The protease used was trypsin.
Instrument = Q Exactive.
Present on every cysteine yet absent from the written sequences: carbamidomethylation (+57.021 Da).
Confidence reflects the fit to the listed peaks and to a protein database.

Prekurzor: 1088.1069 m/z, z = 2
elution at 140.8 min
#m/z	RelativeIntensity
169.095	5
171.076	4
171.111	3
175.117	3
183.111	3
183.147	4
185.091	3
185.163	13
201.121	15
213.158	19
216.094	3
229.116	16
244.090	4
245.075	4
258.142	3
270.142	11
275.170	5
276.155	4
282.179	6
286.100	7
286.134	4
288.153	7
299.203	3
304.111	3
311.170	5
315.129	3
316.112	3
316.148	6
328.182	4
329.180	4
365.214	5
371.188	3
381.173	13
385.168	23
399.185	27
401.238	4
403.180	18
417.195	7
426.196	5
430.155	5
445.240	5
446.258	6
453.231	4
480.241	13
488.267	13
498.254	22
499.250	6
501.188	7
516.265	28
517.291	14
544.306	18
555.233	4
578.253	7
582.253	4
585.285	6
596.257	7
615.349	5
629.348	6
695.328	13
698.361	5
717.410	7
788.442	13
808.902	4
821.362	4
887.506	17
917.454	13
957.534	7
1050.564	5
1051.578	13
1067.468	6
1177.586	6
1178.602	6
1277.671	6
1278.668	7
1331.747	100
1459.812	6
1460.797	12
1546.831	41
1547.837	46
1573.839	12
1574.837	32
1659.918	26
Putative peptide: LDSTVISQPAIYVASLAAVEK
Confidence: good
Next best: none close
Modified residues: none | Elemental formula: C98H163N23O32 | Precursor error: +7.3 ppm | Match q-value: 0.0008 | Precursor neutral mass: 2174.199 Da | Order not shown by the fragments: L1-D2, P9-I11, S15-L16, A18-V19, E20-K21
Fragment ions:
mz,ion
276.16,y2
446.26,y4
517.29,y5
717.41,y7
788.44,y8
887.51,y9
1050.56,y10
1331.75,y13
1459.81,y14
1546.83,y15
1659.92,y16
229.12,b2
316.15,b3
417.20,b4
516.27,b5
629.35,b6
258.14,y2-H2O
399.19,b4-H2O
498.25,b5-H2O
698.36,b7-H2O
201.12,a2
288.15,a3
488.27,a5
169.10,internal-PA
171.11,internal-VA
185.16,internal-VI-CO
213.16,internal-VI
216.09,internal-SQ
282.18,internal-PAI
286.10,internal-DST-H2O
304.11,internal-DST
311.17,internal-ISQ-H2O
329.18,internal-ISQ
371.19,internal-AAVE
401.24,internal-STVI
403.18,internal-DSTV
445.24,internal-PAIY
544.31,internal-PAIYV
615.35,internal-PAIYVA
1547.84,y15 M+1